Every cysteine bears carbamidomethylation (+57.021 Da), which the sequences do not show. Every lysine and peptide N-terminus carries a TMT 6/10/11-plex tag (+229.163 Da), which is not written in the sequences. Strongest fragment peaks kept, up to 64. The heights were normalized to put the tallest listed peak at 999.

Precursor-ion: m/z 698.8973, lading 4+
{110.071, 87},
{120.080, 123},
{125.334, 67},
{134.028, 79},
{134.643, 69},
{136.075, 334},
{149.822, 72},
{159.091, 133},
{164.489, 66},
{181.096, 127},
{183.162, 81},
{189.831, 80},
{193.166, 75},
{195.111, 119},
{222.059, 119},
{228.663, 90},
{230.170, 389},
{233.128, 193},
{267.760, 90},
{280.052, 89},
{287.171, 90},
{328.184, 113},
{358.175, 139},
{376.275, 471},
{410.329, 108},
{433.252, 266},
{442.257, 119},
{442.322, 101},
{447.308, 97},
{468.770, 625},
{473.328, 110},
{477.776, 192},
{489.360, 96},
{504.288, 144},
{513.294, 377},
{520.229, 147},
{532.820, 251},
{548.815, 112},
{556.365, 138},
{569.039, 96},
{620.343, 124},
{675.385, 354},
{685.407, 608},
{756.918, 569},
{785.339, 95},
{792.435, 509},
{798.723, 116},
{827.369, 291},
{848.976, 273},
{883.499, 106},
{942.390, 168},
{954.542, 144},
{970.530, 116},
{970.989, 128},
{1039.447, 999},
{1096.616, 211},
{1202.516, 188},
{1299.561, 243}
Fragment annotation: y1 (376.275) | y3 (620.343) | y5++ (532.820) | y8++ (675.385) | y9++ (756.918) | y10++ (792.435) | y11++ (848.976) | b2 (442.322) | b3 (556.365) | b4 (685.407) | b6 (883.499) | b7 (954.542) | b9 (1096.616) | imm(Y) (136.075) | cleaved tag (230.170)
ID: VINEPTAAALAYGLDKSEDK
Posterior probability: 99%
Modified residues: only the fixed ones | Error: +0.9 ppm | Bond coverage: 12 of 19 | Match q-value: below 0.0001 | Protein match: Stress-70 protein, mitochondrial (HSPA9, A0ABI7Z9Y6) | Location: 219-238 | Species: Felis catus | Order not fixed by the main ion series: V1-I2, P5-T6, G13-D15, K16-S17, E18-D19

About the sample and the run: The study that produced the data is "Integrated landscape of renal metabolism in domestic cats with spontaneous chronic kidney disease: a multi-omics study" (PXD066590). Species: Felis catus. Conditions of this sample: material: kidney cortex. The protein sample was treated with trypsin for digestion. The instrument in this experiment was Orbitrap Fusion Lumos.